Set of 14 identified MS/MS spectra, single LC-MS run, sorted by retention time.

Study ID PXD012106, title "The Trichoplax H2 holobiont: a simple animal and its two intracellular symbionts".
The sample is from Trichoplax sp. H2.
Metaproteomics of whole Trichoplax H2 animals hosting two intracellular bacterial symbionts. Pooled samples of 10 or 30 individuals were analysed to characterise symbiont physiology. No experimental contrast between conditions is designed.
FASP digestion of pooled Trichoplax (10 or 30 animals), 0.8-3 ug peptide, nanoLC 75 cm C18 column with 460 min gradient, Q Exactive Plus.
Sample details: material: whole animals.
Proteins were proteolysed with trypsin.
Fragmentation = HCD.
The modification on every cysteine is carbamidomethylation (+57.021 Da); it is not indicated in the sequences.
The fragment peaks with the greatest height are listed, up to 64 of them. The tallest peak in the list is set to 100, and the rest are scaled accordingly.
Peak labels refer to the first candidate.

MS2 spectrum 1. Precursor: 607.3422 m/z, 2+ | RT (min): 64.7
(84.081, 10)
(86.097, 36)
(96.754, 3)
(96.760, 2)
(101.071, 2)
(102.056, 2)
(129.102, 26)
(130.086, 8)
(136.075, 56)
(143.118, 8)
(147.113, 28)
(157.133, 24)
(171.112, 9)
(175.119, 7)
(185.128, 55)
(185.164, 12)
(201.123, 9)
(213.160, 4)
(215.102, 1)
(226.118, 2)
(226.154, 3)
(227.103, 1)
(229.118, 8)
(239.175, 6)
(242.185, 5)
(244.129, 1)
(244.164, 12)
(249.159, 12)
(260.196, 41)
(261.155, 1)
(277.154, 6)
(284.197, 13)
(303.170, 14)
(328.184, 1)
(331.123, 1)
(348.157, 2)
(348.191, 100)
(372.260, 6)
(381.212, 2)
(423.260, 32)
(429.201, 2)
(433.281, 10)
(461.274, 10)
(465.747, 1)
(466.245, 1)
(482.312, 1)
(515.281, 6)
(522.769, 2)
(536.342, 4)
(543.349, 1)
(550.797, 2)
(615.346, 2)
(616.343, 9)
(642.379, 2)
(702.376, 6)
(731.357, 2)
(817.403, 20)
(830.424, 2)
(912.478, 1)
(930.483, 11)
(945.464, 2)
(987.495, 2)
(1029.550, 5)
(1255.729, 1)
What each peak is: 147.113 (y(1)), 244.164 (y(2)), 372.260 (y(3)), 615.346 (y(5)), 702.376 (y(6)), 817.403 (y(7)), 930.483 (y(8)), 465.747 (y(8)^2), 1029.550 (y(9)), 515.281 (y(9)^2), 550.797 (y(10)^2), 185.128 (b(2)), 284.197 (b(3)), 129.102 (y(1)-H2O), 130.086 (y(1)-NH3), 226.154 (y(2)-H2O), 912.478 (y(8)-H2O), 157.133 (a(2)), 328.184 (internal-VID), 331.123 (internal-DSQ), 84.081 (immonium K-NH3), 86.097 (immonium L/I), 101.071 (immonium Q), 466.245 (y(8)^2 M+1)
Possible peptides: {"LAVIDSQDKPK": 0.99}
Elemental formula: C53H92N14O18 | Explained intensity: 42% | Bonds covered: 9 of 10

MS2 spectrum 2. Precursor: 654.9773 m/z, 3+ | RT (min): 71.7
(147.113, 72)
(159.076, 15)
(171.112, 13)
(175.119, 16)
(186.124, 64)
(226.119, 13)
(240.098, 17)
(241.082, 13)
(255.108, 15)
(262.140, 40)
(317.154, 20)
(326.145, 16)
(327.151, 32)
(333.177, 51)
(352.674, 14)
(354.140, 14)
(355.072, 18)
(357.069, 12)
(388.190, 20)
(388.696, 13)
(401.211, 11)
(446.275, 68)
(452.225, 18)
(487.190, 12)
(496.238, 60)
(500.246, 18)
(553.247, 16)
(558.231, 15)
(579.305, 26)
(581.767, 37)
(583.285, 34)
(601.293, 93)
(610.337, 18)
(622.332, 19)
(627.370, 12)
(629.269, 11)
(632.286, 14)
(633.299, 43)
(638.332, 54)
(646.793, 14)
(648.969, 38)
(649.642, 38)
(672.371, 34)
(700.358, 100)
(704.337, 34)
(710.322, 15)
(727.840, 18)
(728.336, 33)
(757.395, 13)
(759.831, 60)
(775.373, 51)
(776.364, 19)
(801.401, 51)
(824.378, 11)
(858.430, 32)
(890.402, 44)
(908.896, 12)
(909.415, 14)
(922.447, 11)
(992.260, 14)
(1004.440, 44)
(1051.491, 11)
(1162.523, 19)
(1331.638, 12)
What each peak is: 147.113 (y(1)), 262.140 (y(2)), 333.177 (y(3)), 496.238 (y(4)), 633.299 (y(5)), 317.154 (y(5)^2), 704.337 (y(6)), 352.674 (y(6)^2), 775.373 (y(7)), 388.190 (y(7)^2), 890.402 (y(8)), 1004.440 (y(9)), 553.247 (y(10)^2), 1162.523 (y(11)), 581.767 (y(11)^2), 632.286 (y(12)^2), 500.246 (b(4)), 601.293 (b(5)), 700.358 (b(6)), 801.401 (b(7)), 401.211 (b(7)^2), 858.430 (b(8)), 908.896 (b(17)^2), 255.108 (b(2)-NH3), 583.285 (b(5)-H2O), 672.371 (a(6)), 648.969 (prec-H2O^3), 159.076 (internal-TG), 487.190 (internal-HYAD)
Possible peptides: {"DREVTVTGTNDAAHYADK": 0.99}
Elemental formula: C81H127N25O32 | Explained intensity: 58% | Bonds covered: 14 of 17

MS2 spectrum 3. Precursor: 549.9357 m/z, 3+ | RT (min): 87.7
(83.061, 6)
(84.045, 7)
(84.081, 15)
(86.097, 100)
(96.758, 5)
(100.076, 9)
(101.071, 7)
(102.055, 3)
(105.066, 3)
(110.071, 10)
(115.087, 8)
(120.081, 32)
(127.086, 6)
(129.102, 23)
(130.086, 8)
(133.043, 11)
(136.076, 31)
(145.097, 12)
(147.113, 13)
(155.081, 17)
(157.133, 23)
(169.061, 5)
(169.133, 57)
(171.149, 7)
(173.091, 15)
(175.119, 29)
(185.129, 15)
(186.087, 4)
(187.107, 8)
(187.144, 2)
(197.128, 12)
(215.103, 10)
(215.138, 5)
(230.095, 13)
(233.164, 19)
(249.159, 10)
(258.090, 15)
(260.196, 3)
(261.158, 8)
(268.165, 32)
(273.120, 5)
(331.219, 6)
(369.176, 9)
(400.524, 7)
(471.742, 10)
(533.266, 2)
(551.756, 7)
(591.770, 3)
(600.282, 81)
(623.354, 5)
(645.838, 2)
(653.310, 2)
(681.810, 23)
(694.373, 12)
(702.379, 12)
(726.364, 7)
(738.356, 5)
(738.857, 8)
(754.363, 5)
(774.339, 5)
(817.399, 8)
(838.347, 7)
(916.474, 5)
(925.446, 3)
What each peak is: 175.119 (y(1)), 331.219 (y(2)), 471.742 (y(8)^2), 551.756 (y(9)^2), 600.282 (y(10)^2), 681.810 (y(11)^2), 738.356 (y(12)^2), 173.091 (b(2)), 925.446 (y(8)-NH3), 591.770 (y(10)-NH3^2), 155.081 (b(2)-H2O), 268.165 (b(3)-H2O), 145.097 (a(2)), 186.087 (internal-NA), 187.144 (internal-TL-CO), 197.128 (internal-TL-H2O), 215.138 (internal-TL), 230.095 (internal-PC-CO), 258.090 (internal-PC), 84.045 (immonium E-H2O), 86.097 (immonium L/I), 102.055 (immonium E), 133.043 (immonium C(cam)), 136.076 (immonium Y), 738.857 (y(12)^2 M+1)
Possible peptides: {"ATLYPCPENAAERR": 0.99}
Elemental formula: C69H110N22O23S | Explained intensity: 53% | Bonds covered: 7 of 13

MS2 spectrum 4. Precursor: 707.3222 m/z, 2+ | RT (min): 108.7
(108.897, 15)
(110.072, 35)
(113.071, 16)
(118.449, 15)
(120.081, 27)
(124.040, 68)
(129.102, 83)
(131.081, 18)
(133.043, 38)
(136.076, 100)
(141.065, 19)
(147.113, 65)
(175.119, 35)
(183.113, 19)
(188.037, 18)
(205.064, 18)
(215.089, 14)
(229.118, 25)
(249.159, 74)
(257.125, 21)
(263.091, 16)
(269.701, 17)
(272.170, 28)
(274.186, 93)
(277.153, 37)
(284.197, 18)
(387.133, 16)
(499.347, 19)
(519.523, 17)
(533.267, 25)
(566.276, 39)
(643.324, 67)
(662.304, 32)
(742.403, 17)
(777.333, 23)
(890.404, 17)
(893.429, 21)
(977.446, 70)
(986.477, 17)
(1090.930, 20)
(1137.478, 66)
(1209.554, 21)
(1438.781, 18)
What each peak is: 175.119 (y(1)), 533.267 (y(5)), 662.304 (y(6)), 777.333 (y(7)), 890.404 (y(8)), 977.446 (y(9)), 1137.478 (y(10)), 277.153 (b(2)), 249.159 (a(2)), 133.043 (immonium C(cam)), 136.076 (immonium Y)
Possible peptides: {"YLCSIDEGATER": 0.99}
Elemental formula: C58H92N16O23S | Explained intensity: 36% | Bonds covered: 7 of 11

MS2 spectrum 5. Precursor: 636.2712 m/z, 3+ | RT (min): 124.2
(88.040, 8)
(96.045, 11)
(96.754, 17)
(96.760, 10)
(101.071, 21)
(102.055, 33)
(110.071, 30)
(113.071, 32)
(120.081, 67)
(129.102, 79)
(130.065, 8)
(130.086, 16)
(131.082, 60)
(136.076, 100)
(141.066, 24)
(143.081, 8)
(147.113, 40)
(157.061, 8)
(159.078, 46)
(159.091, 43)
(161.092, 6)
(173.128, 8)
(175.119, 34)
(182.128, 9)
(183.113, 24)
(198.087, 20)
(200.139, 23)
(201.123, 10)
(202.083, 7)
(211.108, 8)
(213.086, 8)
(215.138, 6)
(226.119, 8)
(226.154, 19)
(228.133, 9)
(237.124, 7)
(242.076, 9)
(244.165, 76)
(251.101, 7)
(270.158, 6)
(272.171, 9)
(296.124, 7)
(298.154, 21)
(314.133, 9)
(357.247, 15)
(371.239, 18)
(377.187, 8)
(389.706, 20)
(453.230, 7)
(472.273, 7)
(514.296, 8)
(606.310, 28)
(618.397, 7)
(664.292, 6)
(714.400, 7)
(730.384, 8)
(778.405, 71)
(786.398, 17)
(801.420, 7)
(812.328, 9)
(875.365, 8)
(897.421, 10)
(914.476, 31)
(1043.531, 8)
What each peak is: 147.113 (y(1)), 244.165 (y(2)), 357.247 (y(3)), 472.273 (y(4)), 897.421 (y(7)), 159.078 (b(2)), 129.102 (y(1)-H2O), 130.086 (y(1)-NH3), 226.154 (y(2)-H2O), 228.133 (y(4)-NH3^2), 141.066 (b(2)-H2O), 198.087 (b(3)-H2O), 131.082 (a(2)), 88.040 (immonium D), 101.071 (immonium Q), 102.055 (immonium E), 110.071 (immonium H), 136.076 (immonium Y), 159.091 (immonium W)
Possible peptides: {"GTGSDYWENCQHDLPK": 0.90}
Elemental formula: C81H115N23O29S | Explained intensity: 50% | Bonds covered: 6 of 15

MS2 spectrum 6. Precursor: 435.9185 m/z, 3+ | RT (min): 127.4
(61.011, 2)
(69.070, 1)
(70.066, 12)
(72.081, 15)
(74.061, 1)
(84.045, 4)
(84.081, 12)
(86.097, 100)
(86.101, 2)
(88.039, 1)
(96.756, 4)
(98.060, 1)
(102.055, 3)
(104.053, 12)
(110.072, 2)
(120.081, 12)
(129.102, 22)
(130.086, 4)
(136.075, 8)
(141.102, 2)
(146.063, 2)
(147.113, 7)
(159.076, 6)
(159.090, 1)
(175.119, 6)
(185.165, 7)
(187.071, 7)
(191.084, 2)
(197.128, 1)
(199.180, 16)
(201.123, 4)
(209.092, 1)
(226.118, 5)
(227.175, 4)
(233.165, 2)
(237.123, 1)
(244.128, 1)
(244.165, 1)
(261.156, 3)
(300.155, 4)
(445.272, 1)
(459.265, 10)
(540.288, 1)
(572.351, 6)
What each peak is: 147.113 (y(1)), 74.061 (y(1)^2), 261.156 (y(2)), 445.272 (y(4)), 540.288 (y(9)^2), 227.175 (b(2)), 129.102 (y(1)-H2O), 130.086 (y(1)-NH3), 244.128 (y(2)-NH3), 199.180 (a(2)), 72.081 (immonium V), 84.045 (immonium E-H2O), 84.081 (immonium K-NH3), 86.097 (immonium L/I), 88.039 (immonium D), 102.055 (immonium E), 136.075 (immonium Y)
Possible peptides: {"LLVDKYEALNK": 0.90}
Elemental formula: C60H100N14O18 | Explained intensity: 63% | Bonds covered: 4 of 10

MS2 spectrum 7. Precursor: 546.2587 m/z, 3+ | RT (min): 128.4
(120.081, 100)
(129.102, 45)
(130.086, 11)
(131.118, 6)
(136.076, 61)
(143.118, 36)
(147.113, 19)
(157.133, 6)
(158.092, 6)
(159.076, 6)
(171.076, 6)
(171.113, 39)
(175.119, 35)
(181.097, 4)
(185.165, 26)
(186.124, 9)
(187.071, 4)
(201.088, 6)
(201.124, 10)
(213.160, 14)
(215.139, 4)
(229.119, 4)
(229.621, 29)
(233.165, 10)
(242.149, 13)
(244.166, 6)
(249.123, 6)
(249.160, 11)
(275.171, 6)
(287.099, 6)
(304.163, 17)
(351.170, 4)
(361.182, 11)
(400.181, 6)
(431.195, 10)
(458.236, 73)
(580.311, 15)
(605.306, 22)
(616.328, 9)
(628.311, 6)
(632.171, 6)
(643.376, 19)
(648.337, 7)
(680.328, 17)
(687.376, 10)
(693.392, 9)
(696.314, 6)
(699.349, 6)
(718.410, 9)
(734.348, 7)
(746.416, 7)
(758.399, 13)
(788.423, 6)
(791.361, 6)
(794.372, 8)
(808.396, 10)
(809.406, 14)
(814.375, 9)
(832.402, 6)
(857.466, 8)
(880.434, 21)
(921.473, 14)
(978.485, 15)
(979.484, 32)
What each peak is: 175.119 (y(1)), 361.182 (y(3)), 181.097 (y(3)^2), 458.236 (y(4)), 229.621 (y(4)^2), 605.306 (y(5)), 734.348 (y(6)), 158.092 (y(1)-NH3), 628.311 (b(6)-H2O), 699.349 (b(7)-H2O), 814.375 (b(8)-H2O), 431.195 (internal-PFAD), 120.081 (immonium F)
Possible peptides: {"ESGKPFADAEFPADR": 0.90}
Elemental formula: C72H105N19O25 | Explained intensity: 32% | Bonds covered: 5 of 14

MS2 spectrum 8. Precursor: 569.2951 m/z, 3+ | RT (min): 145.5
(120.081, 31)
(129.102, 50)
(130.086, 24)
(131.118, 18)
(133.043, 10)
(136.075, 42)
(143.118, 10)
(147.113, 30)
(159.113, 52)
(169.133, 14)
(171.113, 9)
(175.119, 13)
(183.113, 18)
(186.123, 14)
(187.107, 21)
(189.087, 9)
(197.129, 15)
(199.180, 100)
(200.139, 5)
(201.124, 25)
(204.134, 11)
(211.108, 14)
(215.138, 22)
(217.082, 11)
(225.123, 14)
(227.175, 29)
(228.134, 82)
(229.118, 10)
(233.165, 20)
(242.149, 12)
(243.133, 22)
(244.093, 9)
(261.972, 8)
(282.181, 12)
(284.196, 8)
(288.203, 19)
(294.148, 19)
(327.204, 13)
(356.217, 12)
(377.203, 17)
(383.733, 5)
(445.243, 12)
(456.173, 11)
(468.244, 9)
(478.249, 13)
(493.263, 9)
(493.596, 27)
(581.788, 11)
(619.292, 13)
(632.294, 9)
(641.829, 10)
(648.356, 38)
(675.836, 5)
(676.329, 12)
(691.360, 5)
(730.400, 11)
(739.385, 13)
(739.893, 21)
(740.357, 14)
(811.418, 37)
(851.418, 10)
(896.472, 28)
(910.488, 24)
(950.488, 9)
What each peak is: 147.113 (y(1)), 294.148 (y(2)), 619.292 (y(12)^2), 675.836 (y(13)^2), 740.357 (y(14)^2), 227.175 (b(2)), 356.217 (b(3)), 129.102 (y(1)-H2O), 130.086 (y(1)-NH3), 199.180 (a(2)), 244.093 (internal-GAD)
Possible peptides: {"ILELIDSGKAEGADM[+15.9949]K": 0.90}
Elemental formula: C72H124N18O27S | Explained intensity: 25% | Bonds covered: 5 of 15

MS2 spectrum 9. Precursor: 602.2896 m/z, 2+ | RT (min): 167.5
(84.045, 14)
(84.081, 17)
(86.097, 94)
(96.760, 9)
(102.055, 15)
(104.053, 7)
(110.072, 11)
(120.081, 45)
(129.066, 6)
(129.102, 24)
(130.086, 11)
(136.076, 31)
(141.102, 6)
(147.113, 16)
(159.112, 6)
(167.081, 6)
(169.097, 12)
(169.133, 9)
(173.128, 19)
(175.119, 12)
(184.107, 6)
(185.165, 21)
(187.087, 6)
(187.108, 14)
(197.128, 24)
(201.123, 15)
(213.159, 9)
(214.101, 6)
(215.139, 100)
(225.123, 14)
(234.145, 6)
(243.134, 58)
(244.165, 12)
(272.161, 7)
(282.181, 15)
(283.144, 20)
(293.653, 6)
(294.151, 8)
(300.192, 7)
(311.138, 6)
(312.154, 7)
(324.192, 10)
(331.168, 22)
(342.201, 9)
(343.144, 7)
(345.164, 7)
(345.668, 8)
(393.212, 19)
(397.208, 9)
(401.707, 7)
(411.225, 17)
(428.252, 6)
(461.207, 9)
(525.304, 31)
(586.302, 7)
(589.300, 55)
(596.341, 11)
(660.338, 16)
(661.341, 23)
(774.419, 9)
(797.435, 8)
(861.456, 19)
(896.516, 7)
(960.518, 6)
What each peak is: 147.113 (y(1)), 234.145 (y(2)), 397.208 (y(3)), 129.102 (y(1)-H2O), 130.086 (y(1)-NH3), 84.045 (immonium Q-NH3), 84.081 (immonium K-NH3), 86.097 (immonium L/I), 104.053 (immonium M), 120.081 (immonium F), 136.076 (immonium Y)
Possible peptides: {"QMFDAITYSK": 0.90}
Elemental formula: C54H82N12O17S | Explained intensity: 26% | Bonds covered: 3 of 9

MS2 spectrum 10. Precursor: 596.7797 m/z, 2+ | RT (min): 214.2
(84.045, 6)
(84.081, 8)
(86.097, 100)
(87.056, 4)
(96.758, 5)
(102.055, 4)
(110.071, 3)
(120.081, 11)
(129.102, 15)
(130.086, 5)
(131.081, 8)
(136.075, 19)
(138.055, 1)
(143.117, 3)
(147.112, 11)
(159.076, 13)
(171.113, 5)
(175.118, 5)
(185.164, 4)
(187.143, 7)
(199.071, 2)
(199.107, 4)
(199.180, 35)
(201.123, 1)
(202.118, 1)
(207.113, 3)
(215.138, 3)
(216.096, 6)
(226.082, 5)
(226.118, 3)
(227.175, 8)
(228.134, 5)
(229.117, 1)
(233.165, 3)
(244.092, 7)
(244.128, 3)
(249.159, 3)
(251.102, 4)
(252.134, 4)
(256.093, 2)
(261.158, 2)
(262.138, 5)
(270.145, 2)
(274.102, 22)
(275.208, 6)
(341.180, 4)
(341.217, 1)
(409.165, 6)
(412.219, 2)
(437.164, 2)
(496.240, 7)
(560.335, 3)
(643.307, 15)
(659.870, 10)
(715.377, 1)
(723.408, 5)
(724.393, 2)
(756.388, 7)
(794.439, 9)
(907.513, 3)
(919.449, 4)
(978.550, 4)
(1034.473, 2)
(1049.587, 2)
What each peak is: 147.112 (y(1)), 262.138 (y(2)), 496.240 (y(4)), 643.307 (y(5)), 756.388 (y(6)), 919.449 (y(7)), 1034.473 (y(8)), 159.076 (b(2)), 274.102 (b(3)), 437.164 (b(4)), 129.102 (y(1)-H2O), 130.086 (y(1)-NH3), 244.128 (y(2)-H2O), 256.093 (b(3)-H2O), 131.081 (a(2)), 233.165 (internal-IF-CO), 261.158 (internal-IF), 84.081 (immonium K-NH3), 86.097 (immonium L/I), 120.081 (immonium F), 136.075 (immonium Y)
Possible peptides: {"TGDYIFSFDK": 0.99}
Elemental formula: C56H77N11O18 | Explained intensity: 56% | Bonds covered: 7 of 9

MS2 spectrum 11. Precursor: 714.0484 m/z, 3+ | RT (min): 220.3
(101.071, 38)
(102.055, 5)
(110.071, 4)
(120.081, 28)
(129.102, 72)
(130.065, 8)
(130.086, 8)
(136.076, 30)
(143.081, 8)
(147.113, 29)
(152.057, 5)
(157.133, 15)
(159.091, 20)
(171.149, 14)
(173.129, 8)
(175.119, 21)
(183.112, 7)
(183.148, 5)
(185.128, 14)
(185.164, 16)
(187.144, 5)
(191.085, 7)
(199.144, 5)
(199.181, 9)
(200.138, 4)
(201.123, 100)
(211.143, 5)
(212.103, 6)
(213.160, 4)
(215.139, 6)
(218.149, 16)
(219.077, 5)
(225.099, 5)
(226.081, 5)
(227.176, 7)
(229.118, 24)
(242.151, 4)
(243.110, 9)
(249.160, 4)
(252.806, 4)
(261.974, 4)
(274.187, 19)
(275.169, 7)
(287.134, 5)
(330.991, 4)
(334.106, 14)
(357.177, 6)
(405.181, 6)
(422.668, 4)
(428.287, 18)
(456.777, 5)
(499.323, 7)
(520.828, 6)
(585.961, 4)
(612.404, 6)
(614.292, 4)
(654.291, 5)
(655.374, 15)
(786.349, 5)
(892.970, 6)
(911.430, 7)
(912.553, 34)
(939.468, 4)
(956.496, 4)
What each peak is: 147.113 (y(1)), 218.149 (y(2)), 275.169 (y(3)), 912.553 (y(9)), 456.777 (y(9)^2), 520.828 (y(10)^2), 956.496 (y(18)^2), 229.118 (b(2)), 357.177 (b(3)), 129.102 (y(1)-H2O), 130.086 (y(1)-NH3), 200.138 (y(2)-H2O), 201.123 (a(2)), 101.071 (immonium Q), 102.055 (immonium E)
Possible peptides: {"DLQNQADSEVKPLSQLVGAK": 0.90}
Elemental formula: C91H154N26O33 | Explained intensity: 45% | Bonds covered: 7 of 19

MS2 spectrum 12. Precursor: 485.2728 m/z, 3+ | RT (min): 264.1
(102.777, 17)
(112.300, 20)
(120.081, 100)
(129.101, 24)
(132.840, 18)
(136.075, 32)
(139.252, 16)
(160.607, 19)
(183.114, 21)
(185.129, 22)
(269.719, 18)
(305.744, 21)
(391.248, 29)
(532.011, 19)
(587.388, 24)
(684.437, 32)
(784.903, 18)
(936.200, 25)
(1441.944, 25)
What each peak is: 587.388 (y(5)), 684.437 (y(6)), 391.248 (y(7)^2), 185.129 (b(2)), 120.081 (immonium F)
Possible peptides: {"IAEFDPPPVLLSR": 0.90}
Elemental formula: C68H108N16O19 | Explained intensity: 42% | Bonds covered: 4 of 12

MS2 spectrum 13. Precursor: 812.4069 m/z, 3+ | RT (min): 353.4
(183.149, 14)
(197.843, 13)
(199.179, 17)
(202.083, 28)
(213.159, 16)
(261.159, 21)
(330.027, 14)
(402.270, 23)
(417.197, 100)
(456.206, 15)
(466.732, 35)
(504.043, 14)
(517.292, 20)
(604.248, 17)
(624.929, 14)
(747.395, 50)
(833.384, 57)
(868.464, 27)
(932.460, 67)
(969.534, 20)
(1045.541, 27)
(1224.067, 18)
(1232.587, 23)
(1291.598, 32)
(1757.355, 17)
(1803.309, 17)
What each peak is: 402.270 (y(4)), 517.292 (y(5)), 1291.598 (y(12)), 833.384 (b(7)), 417.197 (b(7)^2), 932.460 (b(8)), 466.732 (b(8)^2), 1045.541 (b(9)), 202.083 (internal-SN), 213.159 (internal-VL)
Possible peptides: {"HNPNLQEVLVDSNDIETDAAIK": 0.90}
Elemental formula: C103H167N29O39 | Explained intensity: 57% | Bonds covered: 6 of 21

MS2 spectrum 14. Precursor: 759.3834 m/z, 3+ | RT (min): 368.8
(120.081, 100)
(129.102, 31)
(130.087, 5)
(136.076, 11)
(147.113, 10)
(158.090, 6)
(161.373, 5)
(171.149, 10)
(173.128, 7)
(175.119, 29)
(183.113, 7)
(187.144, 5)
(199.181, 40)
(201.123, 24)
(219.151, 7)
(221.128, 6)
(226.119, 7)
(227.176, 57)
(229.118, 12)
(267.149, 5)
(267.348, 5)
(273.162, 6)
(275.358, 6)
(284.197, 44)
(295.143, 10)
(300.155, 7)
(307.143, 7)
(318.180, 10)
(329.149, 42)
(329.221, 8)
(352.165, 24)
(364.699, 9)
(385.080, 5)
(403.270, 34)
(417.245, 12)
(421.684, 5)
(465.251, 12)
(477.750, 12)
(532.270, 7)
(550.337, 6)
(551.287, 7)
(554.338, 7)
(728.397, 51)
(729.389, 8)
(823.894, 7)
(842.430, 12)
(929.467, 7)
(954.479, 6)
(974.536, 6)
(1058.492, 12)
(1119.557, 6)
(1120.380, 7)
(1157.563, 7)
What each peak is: 175.119 (y(1)), 417.245 (y(3)), 532.270 (y(4)), 728.397 (y(6)), 364.699 (y(6)^2), 842.430 (y(7)), 929.467 (y(8)), 1058.492 (y(9)), 1157.563 (y(10)), 1119.557 (b(10)), 158.090 (y(1)-NH3), 226.119 (b(2)-NH3), 954.479 (b(9)-H2O), 477.750 (b(9)-H2O^2), 551.287 (b(10)-H2O^2), 300.155 (internal-DAI), 120.081 (immonium F)
Possible peptides: {"NKTEVDAITFVESNPVDLER": 0.90}
Elemental formula: C98H158N26O36 | Explained intensity: 37% | Bonds covered: 8 of 19